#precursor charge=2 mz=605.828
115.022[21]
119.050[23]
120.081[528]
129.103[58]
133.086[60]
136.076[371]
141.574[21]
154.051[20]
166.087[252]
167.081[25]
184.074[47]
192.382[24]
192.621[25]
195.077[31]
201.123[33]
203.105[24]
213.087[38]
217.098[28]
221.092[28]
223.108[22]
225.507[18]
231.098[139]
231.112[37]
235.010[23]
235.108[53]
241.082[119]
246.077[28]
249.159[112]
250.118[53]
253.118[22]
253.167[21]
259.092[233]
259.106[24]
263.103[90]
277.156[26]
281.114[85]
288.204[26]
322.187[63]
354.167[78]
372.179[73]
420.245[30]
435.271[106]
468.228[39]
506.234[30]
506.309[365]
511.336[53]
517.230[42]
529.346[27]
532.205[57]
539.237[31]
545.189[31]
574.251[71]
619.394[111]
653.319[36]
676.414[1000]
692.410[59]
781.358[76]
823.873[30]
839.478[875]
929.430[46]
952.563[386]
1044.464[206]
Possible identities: {"EELYGLALRF": "99%"}
Modified residues: none | Molecular formula: C57H87N13O16 | Calculated mass: 1209.6394 Da | Matched intensity: 75% | Backbone bonds with an ion: 8 of 9 | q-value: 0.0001 | From protein: Golgi resident protein GCP60 (ACBD3, Q9H3P7) | Protein positions: 84-93 | Species: Homo sapiens | Observed mass: 1209.641 Da | Stretches of unproven order: none
Peak annotations:
- 676.41: y6
- 839.48: y7
- 120.08: imm. F
- 952.56: y8
- 136.08: imm. Y
- 506.31: y4
- 166.09: y1
- 259.09: b2
- 231.10: a2
- 241.08: b2-H2O
- 249.16: internal-LY-CO
- 619.39: y5
- 435.27: y3
- 354.17: b3-H2O
- 372.18: b3
- 574.25: b5-H2O
- 322.19: y2
- 517.23: b4-H2O
- 420.25: y7++
- 221.09: internal-YG
- 277.16: internal-LY

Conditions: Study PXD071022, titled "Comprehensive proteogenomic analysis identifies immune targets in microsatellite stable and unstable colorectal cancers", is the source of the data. This one is from Homo sapiens. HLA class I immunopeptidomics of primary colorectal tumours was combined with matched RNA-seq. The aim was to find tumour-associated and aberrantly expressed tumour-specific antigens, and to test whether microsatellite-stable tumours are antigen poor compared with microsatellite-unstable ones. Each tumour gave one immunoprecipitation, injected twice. The experiment did not involve protease digestion of the sample. The mass spectrometer was Orbitrap Ascend.